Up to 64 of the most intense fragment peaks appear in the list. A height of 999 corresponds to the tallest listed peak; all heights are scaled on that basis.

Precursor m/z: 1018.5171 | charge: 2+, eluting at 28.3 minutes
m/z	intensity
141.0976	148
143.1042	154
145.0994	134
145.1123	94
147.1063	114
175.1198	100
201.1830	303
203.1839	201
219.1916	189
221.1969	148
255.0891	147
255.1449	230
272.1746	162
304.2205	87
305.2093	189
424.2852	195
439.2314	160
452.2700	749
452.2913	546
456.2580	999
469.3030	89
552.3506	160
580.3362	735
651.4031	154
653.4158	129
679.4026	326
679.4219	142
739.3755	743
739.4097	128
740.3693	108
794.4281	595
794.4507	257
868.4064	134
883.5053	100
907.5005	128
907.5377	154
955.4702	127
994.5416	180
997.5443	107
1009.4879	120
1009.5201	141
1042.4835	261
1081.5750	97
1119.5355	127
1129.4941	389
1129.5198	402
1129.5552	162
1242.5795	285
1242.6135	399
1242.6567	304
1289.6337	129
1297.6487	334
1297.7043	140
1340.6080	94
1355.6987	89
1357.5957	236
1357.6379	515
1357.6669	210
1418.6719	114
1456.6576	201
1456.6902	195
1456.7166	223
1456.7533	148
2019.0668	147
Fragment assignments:
175.12	y1
255.14	y2-NH3
272.17	y2
305.21	tag ion
424.29	a1
439.23	y4-NH3
456.26	y4
552.35	a2
580.34	b2
651.40	a3
679.40	b3
739.38	y7
794.43	b4
868.41	y8
994.54	b6
1009.52	precursor-H2O^2
1042.48	y10
1081.58	b7
1129.52	y11
1242.58	y12
1297.65	b9
1340.61	y13-NH3
1357.64	y13
1456.69	y14
Proposed sequence: [iTRAQ8plex]-FQVDISSSEGPEPSPR, probability 99%
PTMs: an iTRAQ 8-plex tag on the N-terminus | Formula: C81[13C]7H138N23[15N]O31 | Error: +1.5 ppm | Intensity explained: 49% | Bonds covered: 11 of 15 | Protein match: BR serine/threonine kinase 1 (BRSK1, A0ABI7YSG3) | Taxon: Felis catus | Residues the ladder does not order: F1-Q2, G10-E12, P13-S14

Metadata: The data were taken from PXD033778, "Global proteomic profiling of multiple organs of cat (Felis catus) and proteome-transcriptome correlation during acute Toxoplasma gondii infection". The sample analysed here came from Felis catus. Experimental condition: time: 7 days post-infection. The digest was prepared with trypsin. The data come from TripleTOF 5600.